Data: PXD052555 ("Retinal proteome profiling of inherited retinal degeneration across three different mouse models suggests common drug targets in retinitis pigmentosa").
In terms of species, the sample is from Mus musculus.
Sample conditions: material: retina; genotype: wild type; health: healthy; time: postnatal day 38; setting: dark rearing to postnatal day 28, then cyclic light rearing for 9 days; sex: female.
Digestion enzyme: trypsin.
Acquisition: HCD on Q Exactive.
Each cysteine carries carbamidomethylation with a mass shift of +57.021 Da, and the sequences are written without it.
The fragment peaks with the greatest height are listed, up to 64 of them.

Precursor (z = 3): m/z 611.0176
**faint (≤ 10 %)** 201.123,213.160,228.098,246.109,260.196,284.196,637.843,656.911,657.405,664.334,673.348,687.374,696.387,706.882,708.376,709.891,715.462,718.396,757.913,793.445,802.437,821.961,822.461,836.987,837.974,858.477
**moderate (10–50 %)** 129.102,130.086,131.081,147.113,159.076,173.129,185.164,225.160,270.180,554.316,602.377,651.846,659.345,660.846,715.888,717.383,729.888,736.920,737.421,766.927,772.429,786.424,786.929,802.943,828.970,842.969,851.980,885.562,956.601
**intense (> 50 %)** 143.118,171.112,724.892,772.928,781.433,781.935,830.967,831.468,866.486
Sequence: SASLCAATLAAVLWRIK (90%)
PTMs: only the fixed ones; Formula: C82H139N23O22S; Precursor error: +6.8 ppm; Share of listed intensity explained: 18%; Bond coverage: 10 of 16; Order taken from the database: S1-A2, A6-L9, A11-V12, W14-R15
Peaks accounted for: 737.42: y13²⁺ isotope, 147.11: y1, 786.93: b15²⁺ isotope, 130.09: y1-NH3, 786.42: b15²⁺, 131.08: a2, 736.92: y13²⁺, 129.10: y1-H2O, 956.60: y8, 159.08: b2, 842.97: b16²⁺, 602.38: y4, 885.56: y7, 715.46: y5, 246.11: b3, 836.99: y15²⁺, 260.20: y2, 228.10: b3-H2O, 656.91: y12²⁺